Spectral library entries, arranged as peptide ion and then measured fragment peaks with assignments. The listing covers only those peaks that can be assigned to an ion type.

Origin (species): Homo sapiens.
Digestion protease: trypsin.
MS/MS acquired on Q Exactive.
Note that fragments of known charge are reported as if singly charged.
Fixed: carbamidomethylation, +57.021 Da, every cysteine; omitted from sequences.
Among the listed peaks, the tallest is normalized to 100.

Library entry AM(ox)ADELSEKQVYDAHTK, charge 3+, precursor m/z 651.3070
101.071 (5%) [immonium Q]
110.071 (15%) [immonium H]
129.102 (26%) [y1-H2O+]
130.085 (4%) [y1-NH3+]
136.075 (10%) [immonium Y]
147.112 (9%) [y1+]
155.081 (16%) [b2-CH4SO+]
187.070 (4%) [int(AD)]
191.083 (4%) [a2+]
219.079 (28%) [b2+]
248.160 (4%) [y2+]
385.218 (5%) [y3+]
456.255 (17%) [y4+]
545.287 (5%) [y9++]
571.281 (8%) [y5+]
734.345 (9%) [y6+]
823.392 (4%) [y14-NH3++]
833.410 (14%) [y7+]
858.418 (17%) [y15-H2O++]
858.908 (12%) [y15-NH3++]
961.467 (18%) [y8+]
1055.492 (4%) [b10-CH4SO+]
1305.638 (4%) [y11+]
1418.727 (6%) [y12+]
1547.764 (8%) [y13+]
1662.788 (21%) [y14+]
1733.826 (100%) [y15+]
1880.864 (4%) [y16+]
Certainty: secure, 99%

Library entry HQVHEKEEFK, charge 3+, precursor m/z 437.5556
102.055 (14%) [immonium E]
110.071 (87%) [immonium H]
120.080 (12%) [immonium F]
129.102 (69%) [y1-H2O+]
130.086 (32%) [y1-NH3+]
147.112 (30%) [y1+]
294.180 (7%) [y2+]
347.181 (3%) [b3-H2O+]
365.191 (5%) [b3+]
431.551 (10%) [p-H2O+++]
444.716 (12%) [b7++]
473.733 (5%) [y7++]
500.233 (4%) [b8-H2O++]
502.249 (7%) [b4+]
534.251 (5%) [y4-H2O+]
552.268 (7%) [y4+]
582.772 (8%) [b9++]
587.290 (5%) [y9++]
631.287 (5%) [b5+]
680.364 (4%) [y5+]
870.416 (12%) [b7-H2O+]
1017.464 (19%) [b8+]
1155.564 (14%) [y9-H2O+]
1310.642 (100%) [p+]
Certainty: secure, 99%